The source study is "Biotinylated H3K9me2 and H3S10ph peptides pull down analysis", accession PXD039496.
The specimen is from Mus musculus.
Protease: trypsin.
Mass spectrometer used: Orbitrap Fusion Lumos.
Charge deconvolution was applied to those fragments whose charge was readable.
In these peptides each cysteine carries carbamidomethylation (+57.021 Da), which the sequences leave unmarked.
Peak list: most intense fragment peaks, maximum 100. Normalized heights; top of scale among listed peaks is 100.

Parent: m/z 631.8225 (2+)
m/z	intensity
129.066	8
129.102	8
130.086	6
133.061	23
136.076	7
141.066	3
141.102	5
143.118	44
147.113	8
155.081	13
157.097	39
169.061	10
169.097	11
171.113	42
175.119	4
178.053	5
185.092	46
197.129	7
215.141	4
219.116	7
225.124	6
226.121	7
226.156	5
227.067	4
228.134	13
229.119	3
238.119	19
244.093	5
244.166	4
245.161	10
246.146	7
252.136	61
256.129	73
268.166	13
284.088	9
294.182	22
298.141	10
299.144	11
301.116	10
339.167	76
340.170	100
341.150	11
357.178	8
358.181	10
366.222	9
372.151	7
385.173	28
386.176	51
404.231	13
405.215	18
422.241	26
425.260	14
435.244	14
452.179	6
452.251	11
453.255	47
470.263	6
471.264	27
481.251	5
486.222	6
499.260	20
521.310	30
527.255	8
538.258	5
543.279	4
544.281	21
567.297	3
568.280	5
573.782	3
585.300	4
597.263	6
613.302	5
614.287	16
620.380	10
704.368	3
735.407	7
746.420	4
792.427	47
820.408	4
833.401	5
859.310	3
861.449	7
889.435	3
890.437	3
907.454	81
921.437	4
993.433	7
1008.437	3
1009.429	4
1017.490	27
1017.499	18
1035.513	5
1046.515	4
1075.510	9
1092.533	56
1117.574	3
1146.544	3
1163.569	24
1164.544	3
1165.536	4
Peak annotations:
mz,ion
129.102,y1-H2O
130.086,y1-NH3
143.118,a2
147.113,y1
171.113,b2
228.134,b3
294.182,y2
301.116,GQD internal
339.167,b4-NH3
372.151,AGQD internal
404.231,y3-H2O
405.215,y3-NH3
422.241,y3
521.310,y4
538.258,y10-NH3^2
573.782,y11-NH3^2
620.380,y5
735.407,y6
792.427,y7
889.435,y8-H2O
907.454,y8
1017.499,y9-H2O
1035.513,y9
1075.510,y10-NH3
1092.533,y10
1146.544,y11-NH3
1163.569,y11
Best match: VAGQDGS[Formyl]VVQFK
Confidence in the match: 90%
Modified residues: formylation on S7
Molecular formula: C55H87N15O19
Monoisotopic mass: 1261.6303 Da
Explained intensity: 38%
Backbone bonds with an ion: 11 of 11
Precursor neutral mass: 1261.630 Da
Stretches of unproven order: none